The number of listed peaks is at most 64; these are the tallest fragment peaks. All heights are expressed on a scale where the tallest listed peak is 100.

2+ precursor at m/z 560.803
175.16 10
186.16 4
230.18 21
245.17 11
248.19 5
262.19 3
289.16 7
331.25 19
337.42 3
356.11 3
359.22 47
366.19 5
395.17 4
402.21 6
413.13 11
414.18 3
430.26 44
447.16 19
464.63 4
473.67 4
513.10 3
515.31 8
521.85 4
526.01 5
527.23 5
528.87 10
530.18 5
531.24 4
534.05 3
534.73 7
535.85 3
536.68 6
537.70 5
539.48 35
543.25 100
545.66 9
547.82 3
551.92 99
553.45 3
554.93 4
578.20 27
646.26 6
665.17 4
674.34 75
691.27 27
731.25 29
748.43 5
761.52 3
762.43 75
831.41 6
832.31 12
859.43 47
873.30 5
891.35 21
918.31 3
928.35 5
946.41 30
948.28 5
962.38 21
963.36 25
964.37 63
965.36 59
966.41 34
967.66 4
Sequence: (tmt)-EALMGQSR
Chance of being right: 0.99
Also possible: nothing close
PTMs: a TMT 6/10/11-plex tag on the N-terminus; Chemical formula: C43[13C]4H82N13[15N]O15S; Share of listed intensity explained: 60%; Backbone bonds with an ion: 7 of 7; Protein: valine--tRNA ligase (PAPYR_5117, A0ABQ8UM49); Protein positions: 930-937; Observed mass: 1119.591 Da
Peaks accounted for: [(175.16, "y1"), (262.19, "y2"), (331.25, "a1"), (359.22, "b1"), (402.21, "a2"), (413.13, "b2-17"), (414.18, "b2-17 iso1"), (430.26, "b2"), (447.16, "y4"), (515.31, "a3"), (543.25, "b3"), (551.92, "prec-18^2+"), (578.20, "y5"), (674.34, "b4"), (691.27, "y6"), (731.25, "b5"), (762.43, "y7"), (831.41, "a6"), (859.43, "b6"), (928.35, "b7-18"), (946.41, "b7")]

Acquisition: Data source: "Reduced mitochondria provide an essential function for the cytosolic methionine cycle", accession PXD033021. The analysed material came from Paratrimastix pyriformis. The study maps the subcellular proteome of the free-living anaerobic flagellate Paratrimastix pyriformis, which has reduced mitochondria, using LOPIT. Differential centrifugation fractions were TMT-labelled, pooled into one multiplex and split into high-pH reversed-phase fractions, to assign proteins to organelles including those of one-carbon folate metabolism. Sample details: material: cells; tmt channels: differential centrifugation subcellular fractions (LOPIT). Peptides were produced with trypsin as the protease. Run on Orbitrap Fusion, fragmented with CID. Fragments were measured at unit resolution, so match them within 0.5 m/z.